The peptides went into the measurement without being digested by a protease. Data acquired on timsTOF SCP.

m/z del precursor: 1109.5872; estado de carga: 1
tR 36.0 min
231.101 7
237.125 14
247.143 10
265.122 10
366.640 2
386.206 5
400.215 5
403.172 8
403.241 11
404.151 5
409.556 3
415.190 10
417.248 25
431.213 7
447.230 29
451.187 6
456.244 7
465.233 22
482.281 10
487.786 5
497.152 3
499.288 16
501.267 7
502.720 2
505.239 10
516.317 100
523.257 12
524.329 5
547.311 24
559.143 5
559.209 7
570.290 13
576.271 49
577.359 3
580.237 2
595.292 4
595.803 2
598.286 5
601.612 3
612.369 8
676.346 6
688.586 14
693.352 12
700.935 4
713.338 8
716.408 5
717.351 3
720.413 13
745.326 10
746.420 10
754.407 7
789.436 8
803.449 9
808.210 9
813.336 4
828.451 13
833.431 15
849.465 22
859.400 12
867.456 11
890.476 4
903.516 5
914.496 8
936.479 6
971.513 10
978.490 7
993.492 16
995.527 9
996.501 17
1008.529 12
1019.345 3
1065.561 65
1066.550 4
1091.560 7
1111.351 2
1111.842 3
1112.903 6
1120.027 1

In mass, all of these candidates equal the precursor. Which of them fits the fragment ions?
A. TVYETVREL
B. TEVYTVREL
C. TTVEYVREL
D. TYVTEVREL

D; TYVTEVREL. A count of matched b and y ions gives 7 for A, 7 for B, 7 for C and 9 for D.

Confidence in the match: firm
Peak identities:
- 417.248: y(3) +REL
- 516.317: y(4) +V
- 746.420: y(6) +TE
- 1008.529: y(8) +YV
- 265.122: b(2) +TY
- 465.233: b(4) +VT
- 693.352: b(6) +EV
- 849.465: b(7) +R
- 978.490: b(8) +E
- 499.288: y(4)-NH3
- 828.451: y(7)-NH3
- 447.230: b(4)-H2O
- 576.271: b(5)-H2O
- 237.125: a(2)
- 1091.560: parent-H2O
- 231.101: int. TE